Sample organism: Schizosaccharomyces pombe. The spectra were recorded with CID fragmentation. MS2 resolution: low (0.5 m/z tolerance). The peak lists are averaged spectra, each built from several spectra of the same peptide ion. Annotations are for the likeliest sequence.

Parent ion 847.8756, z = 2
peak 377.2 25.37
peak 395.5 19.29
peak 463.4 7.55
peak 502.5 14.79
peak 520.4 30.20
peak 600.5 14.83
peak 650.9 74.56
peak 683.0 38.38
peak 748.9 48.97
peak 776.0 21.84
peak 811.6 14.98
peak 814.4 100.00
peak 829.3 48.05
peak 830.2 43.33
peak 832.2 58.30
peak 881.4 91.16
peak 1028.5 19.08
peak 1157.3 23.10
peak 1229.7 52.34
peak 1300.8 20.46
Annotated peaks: b8 at 814.4, y8 at 881.4, y12^2 at 650.9, y11 at 1229.7, y14^2 at 748.9, y5 at 520.4, b4-H2O at 377.2, y12 at 1300.8, b4 at 395.5, y9 at 1028.5, y5-H2O at 502.5, y4 at 463.4
Peptide call: Q[Gln->pyro-Glu]SPVASNM[Oxidation]PTYGSSNR (almost certain, 99%)
Elemental formula: C69H107N21O27S | Calculated monoisotopic mass: 1693.7366 Da | Bond coverage: 7 of 15 | Residues whose order the peaks leave open: Q1-S2, P3-V4, S6-N7, P9-Y11, S13-R16